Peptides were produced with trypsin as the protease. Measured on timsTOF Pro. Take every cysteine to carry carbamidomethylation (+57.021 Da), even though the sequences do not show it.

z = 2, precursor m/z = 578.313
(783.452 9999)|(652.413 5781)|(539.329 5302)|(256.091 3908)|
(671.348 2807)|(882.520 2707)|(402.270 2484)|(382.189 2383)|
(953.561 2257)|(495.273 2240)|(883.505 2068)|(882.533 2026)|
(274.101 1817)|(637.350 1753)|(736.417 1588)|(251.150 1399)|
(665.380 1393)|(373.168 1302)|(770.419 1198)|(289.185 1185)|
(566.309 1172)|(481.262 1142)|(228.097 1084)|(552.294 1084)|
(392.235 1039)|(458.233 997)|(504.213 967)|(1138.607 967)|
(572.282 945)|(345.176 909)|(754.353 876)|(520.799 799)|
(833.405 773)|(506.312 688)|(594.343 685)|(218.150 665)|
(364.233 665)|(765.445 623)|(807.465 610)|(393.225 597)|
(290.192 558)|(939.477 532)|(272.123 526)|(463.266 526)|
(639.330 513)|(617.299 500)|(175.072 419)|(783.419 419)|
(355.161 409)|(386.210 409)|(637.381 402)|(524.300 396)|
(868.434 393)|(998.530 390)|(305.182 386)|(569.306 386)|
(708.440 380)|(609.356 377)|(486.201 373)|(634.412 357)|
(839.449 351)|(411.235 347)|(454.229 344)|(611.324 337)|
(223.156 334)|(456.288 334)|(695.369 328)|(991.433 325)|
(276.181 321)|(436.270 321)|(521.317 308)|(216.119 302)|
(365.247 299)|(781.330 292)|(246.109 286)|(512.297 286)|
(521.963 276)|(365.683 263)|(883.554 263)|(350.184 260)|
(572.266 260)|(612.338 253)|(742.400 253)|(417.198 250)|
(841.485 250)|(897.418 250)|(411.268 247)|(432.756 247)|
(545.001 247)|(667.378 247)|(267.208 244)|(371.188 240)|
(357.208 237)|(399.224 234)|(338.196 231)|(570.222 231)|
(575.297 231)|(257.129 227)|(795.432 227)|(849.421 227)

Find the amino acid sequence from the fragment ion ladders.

The 2+ precursor ion, m/z 578.313, has neutral mass 1154.611 Da.

Here is the y series, read from the C-terminus and starting from water plus a proton (19.018):
y2 218.150: +199.132 = maybe A + K; order not shown
y3 289.185: +71.035 = A
y4 402.270: +113.085 = L/I
y5 539.329: +137.059 = H
y6 652.413: +113.084 = L/I
y7 783.452: +131.039 = M
y8 882.520: +99.068 = V
y9 953.561: +71.041 = A
The last y ion falls 202.06 short of MH+, which corresponds to maybe A + M, or D + S; order not shown

b series read N-terminus first; origin at a proton (1.007):
b(n) 274.101: +273.094 = maybe S + W; order not shown
b(n) 373.168: +99.067 = V
b(n) 504.213: +131.045 = M
b(n) 617.299: +113.086 = L/I
b(n) 754.353: +137.054 = H

These singly charged ions give only part of the sequence: [202.06 Da]AVMLHLA[199.132 Da]. L = Leu or Ile.

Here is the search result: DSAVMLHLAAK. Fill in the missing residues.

DS accounts for the 202.06 gap (calc. 202.059).
AK accounts for the 199.132 gap (calc. 199.132).
The peptide's calculated mass is 1154.612 Da.

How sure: 99%
Peak annotations:
- a2, 175.072
- y2, 218.150
- int(LH-28), 223.156
- a3, 246.109
- int(LH), 251.150
- b3-18, 256.091
- b3, 274.101
- y3, 289.185
- a4, 345.176
- b4-18, 355.161
- int(LHL), 364.233
- b4, 373.168
- int(MLH), 382.189
- y7^2, 392.235
- int(HLAA), 393.225
- y4, 402.270
- b5-18, 486.201
- int(MLHL), 495.273
- b5, 504.213
- y10^2, 520.799
- y5, 539.329
- prec-18^2, 569.306
- b6, 617.299
- y6, 652.413
- b7, 754.353
- y7, 783.452
- b8-18, 849.421
- y8, 882.520
- y9, 953.561
Likely interfering peptide: GVDLVVNPGER (2+), giving b3 272.123, y4 458.233, y6 671.348, y7 770.419, y9 998.530